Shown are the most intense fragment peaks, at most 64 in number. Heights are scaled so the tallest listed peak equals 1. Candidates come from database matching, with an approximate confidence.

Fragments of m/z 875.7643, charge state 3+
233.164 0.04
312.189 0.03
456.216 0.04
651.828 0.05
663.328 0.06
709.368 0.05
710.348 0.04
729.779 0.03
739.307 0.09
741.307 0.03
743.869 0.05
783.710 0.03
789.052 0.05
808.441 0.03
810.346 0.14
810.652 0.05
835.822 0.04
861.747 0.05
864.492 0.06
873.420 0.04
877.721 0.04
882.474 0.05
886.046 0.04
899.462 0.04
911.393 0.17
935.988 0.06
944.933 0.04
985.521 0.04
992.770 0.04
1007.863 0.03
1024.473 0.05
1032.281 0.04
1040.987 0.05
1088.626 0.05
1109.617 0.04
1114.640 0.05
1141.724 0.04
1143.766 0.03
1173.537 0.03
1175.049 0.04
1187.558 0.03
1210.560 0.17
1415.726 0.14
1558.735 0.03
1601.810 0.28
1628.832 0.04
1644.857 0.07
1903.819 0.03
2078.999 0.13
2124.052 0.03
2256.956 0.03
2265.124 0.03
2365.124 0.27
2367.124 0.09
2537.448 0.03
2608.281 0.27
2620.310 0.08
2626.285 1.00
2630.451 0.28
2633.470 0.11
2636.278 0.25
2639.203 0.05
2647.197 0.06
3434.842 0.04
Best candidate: FLTNAYDIGHAVIWITAM[Oxidation]M[Oxidation]GGPSK [90%]
Modifications: oxidation on M18 and oxidation on M19
Formula: C119H181N29O34S2
Theoretical neutral mass: 2624.2767 Da
Error: -2.1 ppm
Matched intensity: 30%
Bond coverage: 9 of 23
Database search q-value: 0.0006
From protein: Proteasome activator complex subunit 4 (Psme4, Q5SSW2)
Protein positions: 301-324
Species: Mus musculus
Order not shown by the fragments: F1-L2, T3-A5, D7-V12, M18-K24
Interpreted peaks:
233.164  a2
651.828  b12^2
710.348  b6
739.307  y7
810.346  y8
899.462  b16-H2O^2
911.393  y9
1024.473  y10
1187.558  b22-H2O^2
1210.560  y11
1415.726  b13
1601.810  b14
2078.999  y19
2365.124  y22

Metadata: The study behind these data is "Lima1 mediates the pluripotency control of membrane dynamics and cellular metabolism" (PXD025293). The sample was obtained from Mus musculus. The sample: treatment: proximity-dependent biotinylation of Lima1 interactors; extract: anti-biotin antibody enrichment of biotinylated peptides. The protein sample was treated with trypsin for digestion. Which instrument? timsTOF Pro. Fragments with a clear isotope pattern were recalculated as singly charged ions.